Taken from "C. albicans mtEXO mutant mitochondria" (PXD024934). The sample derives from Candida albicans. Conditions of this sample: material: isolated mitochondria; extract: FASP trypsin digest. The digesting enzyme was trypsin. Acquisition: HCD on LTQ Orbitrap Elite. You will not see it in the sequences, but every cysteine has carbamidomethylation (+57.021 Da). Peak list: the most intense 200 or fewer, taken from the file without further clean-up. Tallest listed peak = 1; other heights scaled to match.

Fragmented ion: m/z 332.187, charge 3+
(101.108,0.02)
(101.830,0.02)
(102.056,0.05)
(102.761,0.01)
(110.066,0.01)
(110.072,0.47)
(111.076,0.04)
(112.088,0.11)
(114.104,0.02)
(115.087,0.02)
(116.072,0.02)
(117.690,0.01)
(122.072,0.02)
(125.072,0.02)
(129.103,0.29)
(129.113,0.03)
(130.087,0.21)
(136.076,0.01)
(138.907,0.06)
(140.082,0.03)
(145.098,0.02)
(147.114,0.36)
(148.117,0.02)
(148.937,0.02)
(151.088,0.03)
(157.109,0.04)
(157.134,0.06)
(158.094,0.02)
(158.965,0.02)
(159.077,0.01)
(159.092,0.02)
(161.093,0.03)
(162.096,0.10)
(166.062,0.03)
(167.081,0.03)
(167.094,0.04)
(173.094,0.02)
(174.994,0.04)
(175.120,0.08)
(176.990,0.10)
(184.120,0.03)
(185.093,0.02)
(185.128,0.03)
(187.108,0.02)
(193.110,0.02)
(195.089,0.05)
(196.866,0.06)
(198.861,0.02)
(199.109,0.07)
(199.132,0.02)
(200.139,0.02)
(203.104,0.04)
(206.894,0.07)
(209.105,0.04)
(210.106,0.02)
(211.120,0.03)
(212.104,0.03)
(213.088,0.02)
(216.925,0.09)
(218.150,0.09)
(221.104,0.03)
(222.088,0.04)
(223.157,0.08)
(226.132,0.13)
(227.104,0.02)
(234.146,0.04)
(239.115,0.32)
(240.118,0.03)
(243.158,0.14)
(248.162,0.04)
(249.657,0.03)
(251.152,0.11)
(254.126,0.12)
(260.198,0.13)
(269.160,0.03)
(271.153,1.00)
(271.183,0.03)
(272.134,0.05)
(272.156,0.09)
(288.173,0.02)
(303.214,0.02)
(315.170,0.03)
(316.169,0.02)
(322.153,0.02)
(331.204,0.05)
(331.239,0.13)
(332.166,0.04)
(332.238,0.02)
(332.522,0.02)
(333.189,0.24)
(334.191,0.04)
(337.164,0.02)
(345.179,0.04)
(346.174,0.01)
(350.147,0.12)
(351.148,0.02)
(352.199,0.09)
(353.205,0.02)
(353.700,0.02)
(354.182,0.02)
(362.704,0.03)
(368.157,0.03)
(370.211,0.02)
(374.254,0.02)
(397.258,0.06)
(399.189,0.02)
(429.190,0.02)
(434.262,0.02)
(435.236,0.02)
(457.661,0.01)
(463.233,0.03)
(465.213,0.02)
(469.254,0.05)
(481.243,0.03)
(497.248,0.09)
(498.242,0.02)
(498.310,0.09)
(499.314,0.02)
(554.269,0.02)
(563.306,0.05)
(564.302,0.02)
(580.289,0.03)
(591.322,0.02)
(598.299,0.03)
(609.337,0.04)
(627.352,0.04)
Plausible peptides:
1. RNPETHLK (prob. 99%)
PTMs: none
Formula: C42H71N15O13
Calculated monoisotopic mass: 993.5356 Da
Explained intensity: 62%
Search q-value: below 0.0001
From protein: Peroxisomal catalase (CAT1, O13289)
Position in protein: 148-155
Species: Candida albicans
Measured neutral mass: 993.539 Da
Stretches of unproven order: R1-N2
Peaks accounted for: 101.108 imm(K), 102.056 imm(E), 110.072 imm(H), 111.076 imm(H) iso1, 112.088 imm(R-17), 129.103 y1-18, 129.113 a1, 130.087 y1-17, 147.114 y1, 148.117 y1 iso1, 199.109 PE-28 internal, 199.132 y3^2, 211.120 TH-28 internal, 212.104 NP internal, 221.104 TH-18 internal, 223.157 HL-28 internal, 227.104 PE internal, 239.115 TH internal, 240.118 TH internal iso1, 243.158 a2, 249.657 y4^2, 251.152 HL internal, 254.126 b2-17, 260.198 y2, 271.153 b2, 272.156 b2 iso1, 334.191 THL-18 internal, 350.147 ETH-18 internal, 351.148 ETH-18 internal iso1, 352.199 THL internal, 353.205 THL internal iso1, 353.700 y6-18^2, 362.704 y6^2, 368.157 ETH internal, 397.258 y3, 465.213 PETH internal, 469.254 a4, 481.243 ETHL internal, 497.248 b4, 498.310 y4, 499.314 y4 iso1, 580.289 b5-18, 598.299 b5, 609.337 y5-18, 627.352 y5